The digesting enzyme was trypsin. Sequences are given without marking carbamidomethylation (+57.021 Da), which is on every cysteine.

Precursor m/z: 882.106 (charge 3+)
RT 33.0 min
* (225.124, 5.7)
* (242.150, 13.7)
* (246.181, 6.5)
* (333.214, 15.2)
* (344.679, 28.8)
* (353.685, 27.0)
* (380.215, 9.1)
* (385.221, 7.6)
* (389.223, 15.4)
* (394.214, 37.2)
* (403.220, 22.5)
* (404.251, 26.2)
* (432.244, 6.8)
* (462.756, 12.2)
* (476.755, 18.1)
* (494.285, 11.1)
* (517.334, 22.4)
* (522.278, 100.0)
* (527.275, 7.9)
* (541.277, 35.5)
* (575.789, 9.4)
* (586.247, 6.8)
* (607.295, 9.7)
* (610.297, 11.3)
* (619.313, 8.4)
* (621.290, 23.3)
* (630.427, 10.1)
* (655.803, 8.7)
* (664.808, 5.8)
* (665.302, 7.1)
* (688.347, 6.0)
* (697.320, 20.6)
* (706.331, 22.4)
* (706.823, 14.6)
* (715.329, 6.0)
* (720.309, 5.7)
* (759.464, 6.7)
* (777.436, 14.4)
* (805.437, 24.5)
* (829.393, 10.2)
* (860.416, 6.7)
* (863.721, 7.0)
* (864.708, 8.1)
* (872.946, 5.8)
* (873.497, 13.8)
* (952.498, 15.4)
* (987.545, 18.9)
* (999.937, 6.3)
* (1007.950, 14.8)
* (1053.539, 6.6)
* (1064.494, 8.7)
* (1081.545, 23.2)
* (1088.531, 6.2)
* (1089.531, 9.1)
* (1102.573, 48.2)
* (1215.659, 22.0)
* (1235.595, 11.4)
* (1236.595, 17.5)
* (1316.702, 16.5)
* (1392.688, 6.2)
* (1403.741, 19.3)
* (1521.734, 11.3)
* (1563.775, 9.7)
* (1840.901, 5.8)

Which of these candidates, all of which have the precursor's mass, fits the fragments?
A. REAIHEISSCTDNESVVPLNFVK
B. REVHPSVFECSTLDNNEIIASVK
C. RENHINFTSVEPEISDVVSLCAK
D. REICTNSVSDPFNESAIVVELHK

REVHPSVFECSTLDNNEIIASVK, candidate B.

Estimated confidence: 0.99
Peak annotations:
mz,ion
246.181,y2
333.214,y3
404.251,y4
517.334,y5
630.427,y6
759.464,y7
873.497,y8
987.545,y9
1102.573,y10
1215.659,y11
1316.702,y12
1403.741,y13
1563.775,y14
385.221,b3
522.278,b4
353.685,b6²⁺
805.437,b7
403.220,b7²⁺
952.498,b8
476.755,b8²⁺
1081.545,b9
541.277,b9²⁺
621.290,b10²⁺
664.808,b11²⁺
715.329,b12²⁺
829.393,b14²⁺
1007.950,b17²⁺
1064.494,b18²⁺
1235.595,y22-H2O²⁺
688.347,b6-H2O
344.679,b6-H2O²⁺
394.214,b7-H2O²⁺
655.803,b11-H2O²⁺
706.331,b12-H2O²⁺
706.823,b12-NH3²⁺
494.285,a4
777.436,a7